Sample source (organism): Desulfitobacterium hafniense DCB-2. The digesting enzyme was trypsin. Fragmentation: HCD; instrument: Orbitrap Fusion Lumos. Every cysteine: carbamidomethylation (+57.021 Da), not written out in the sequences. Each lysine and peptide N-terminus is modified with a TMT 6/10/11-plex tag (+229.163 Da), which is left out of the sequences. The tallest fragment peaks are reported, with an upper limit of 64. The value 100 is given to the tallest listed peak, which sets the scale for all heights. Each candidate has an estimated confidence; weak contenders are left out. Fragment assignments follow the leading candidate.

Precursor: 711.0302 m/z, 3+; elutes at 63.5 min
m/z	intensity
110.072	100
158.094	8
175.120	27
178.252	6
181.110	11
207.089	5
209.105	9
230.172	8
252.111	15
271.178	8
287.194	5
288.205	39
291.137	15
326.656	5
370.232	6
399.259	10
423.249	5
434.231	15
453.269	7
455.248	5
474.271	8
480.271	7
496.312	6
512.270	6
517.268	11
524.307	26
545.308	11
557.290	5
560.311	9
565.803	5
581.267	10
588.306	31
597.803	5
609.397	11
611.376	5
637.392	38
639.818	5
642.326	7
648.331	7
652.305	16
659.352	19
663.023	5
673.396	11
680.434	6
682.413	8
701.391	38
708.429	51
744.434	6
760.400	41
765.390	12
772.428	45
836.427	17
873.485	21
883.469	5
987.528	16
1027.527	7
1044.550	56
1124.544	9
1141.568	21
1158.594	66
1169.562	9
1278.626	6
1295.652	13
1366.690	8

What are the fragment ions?
y1+ at 175.120, y2+ at 288.205, y4+ at 474.271, y5+ at 545.308, y6+ at 659.352, y7+ at 760.400, y8+ at 873.485, y9+ at 987.528, y10+ at 1044.550, y11+ at 1158.594, y12+ at 1295.652, y12++ at 648.331, y13+ at 1366.690, b1+ at 287.194, b2+ at 434.231, b3+ at 581.267, b4+ at 652.305, b5+ at 765.390, b6+ at 836.427, y1-NH3+ at 158.094, y2-NH3+ at 271.178, y6-NH3+ at 642.326, y10-NH3+ at 1027.527, y11-NH3+ at 1141.568, y12-NH3+ at 1278.626, y12-NH3++ at 639.818, b2-CH4SO+ at 370.232, b3-CH4SO+ at 517.268, b4-CH4SO+ at 588.306, b5-CH4SO+ at 701.391, b6-CH4SO+ at 772.428, internal AH-CO at 181.110, internal AH at 209.105, internal HN at 252.111, H immonium at 110.072, cleaved tag at 230.172

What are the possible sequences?
  GM(ox)M(ox)ALAHNGNLTNAGELR (0.99)